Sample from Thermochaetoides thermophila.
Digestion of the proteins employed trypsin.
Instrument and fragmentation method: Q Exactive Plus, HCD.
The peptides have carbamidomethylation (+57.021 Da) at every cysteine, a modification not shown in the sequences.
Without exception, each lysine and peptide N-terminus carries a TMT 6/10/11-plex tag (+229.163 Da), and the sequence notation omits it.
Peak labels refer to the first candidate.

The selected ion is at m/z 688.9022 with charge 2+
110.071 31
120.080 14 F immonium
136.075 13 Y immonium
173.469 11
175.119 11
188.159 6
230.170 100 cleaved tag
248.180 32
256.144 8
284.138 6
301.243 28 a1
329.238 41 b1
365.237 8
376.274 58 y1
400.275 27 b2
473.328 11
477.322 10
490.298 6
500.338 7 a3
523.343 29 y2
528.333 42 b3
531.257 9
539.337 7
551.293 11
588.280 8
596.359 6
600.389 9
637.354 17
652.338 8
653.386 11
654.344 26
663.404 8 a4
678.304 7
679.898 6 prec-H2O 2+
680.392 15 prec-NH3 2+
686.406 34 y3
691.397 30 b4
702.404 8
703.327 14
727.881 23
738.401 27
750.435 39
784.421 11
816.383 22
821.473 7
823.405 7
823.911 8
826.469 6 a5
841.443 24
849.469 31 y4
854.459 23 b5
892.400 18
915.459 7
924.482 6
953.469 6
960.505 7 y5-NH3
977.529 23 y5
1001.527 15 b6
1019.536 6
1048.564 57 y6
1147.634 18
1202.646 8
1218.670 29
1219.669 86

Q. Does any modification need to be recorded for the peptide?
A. None.

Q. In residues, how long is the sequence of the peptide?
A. Peptide length = 7 residues.

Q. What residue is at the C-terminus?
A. Lysine [K].

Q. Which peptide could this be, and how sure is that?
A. VAQYYFK (confidence 99%)